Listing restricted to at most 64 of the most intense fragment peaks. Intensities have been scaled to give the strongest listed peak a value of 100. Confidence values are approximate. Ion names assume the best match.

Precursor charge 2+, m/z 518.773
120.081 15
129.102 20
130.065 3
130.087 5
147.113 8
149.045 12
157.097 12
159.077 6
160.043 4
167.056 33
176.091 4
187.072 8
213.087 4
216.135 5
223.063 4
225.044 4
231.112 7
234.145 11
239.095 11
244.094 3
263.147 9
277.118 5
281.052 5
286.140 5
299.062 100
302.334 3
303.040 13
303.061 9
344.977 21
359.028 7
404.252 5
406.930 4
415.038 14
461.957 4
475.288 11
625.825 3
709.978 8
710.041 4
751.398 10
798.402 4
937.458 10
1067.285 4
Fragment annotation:
imm F	120.081
a2	129.102
y1-NH3	130.087
y1	147.113
b2	157.097
y2-H2O	216.135
y2	234.145
b3	286.140
y4	404.252
y5	475.288
y7	751.398
y9	937.458
ID: VGEFEAGISK
Conf.: 0.99
Elemental formula: C46H73N11O16
Calculated mass: 1035.5237 Da
Matched intensity: 27%
Backbone bonds with an ion: 7 of 9
Neutral mass: 1035.531 Da
Residues the ladder does not order: F4-E5, G7-I8

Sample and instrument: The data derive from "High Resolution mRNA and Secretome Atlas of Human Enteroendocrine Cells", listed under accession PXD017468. The sample comes from Homo sapiens. Recorded for this sample: material: organoid conditioned medium; treatment: forskolin; dose: 10 µM; time: 24 h secretion after 5 days differentiation; extract: 10 kDa filtrate, endogenous peptides. Enzyme: trypsin. For these measurements the instrument was Q Exactive HF and fragmentation was done by HCD.